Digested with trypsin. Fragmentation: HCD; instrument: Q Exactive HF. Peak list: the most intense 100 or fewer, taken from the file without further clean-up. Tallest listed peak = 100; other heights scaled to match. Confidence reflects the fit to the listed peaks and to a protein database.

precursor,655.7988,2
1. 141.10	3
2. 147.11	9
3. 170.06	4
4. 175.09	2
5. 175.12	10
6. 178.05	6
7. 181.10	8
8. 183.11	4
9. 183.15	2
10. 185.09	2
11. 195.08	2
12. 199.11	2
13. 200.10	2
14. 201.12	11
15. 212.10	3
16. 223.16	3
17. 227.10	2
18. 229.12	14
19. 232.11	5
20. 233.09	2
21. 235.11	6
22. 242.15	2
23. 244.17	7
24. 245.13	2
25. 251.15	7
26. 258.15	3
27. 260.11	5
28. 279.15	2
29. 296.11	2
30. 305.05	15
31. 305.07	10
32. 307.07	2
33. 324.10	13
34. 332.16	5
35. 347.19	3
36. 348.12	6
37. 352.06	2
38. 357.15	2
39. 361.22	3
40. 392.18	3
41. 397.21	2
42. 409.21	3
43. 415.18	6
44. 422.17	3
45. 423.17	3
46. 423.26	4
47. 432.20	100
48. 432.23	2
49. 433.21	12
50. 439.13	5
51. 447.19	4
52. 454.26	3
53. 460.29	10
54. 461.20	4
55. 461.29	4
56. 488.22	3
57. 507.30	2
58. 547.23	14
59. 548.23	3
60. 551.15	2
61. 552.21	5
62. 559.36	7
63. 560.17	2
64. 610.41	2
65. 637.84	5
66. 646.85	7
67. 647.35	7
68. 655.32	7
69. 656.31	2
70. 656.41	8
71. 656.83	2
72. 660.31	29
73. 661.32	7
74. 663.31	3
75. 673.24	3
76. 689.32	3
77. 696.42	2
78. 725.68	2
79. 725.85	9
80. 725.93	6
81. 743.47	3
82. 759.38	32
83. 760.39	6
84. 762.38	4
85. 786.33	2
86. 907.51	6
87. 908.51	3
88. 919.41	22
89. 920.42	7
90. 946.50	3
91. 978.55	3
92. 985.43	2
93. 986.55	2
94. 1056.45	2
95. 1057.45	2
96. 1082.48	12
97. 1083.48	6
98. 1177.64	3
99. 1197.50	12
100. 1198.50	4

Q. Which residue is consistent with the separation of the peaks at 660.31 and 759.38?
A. The spacing of 99.07 matches valine (V), whose residue mass is 99.07.

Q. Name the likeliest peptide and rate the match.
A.
1. IDYC[Carbamidomethyl]VLDPC[Carbamidomethyl]R, 99%

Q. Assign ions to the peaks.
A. 175.12 = y1, 432.20 = y3, 547.23 = y4, 660.31 = y5, 759.38 = y6, 919.41 = y7, 1082.48 = y8, 1197.50 = y9, 229.12 = b2, 392.18 = b3, 552.21 = b4, 415.18 = y3-NH3, 201.12 = a2, 232.11 = internal C[Carbamidomethyl]V-CO, 260.11 = internal C[Carbamidomethyl]V, 296.11 = internal YC[Carbamidomethyl]-CO, 324.10 = internal YC[Carbamidomethyl], 423.17 = internal YC[Carbamidomethyl]V, 439.13 = internal DYC[Carbamidomethyl], 488.22 = internal C[Carbamidomethyl]VLD, 433.21 = y3 M+1, 548.23 = y4 M+1, 661.32 = y5 M+1, 760.39 = y6 M+1, 920.42 = y7 M+1, 1083.48 = y8 M+1, 1198.50 = y9 M+1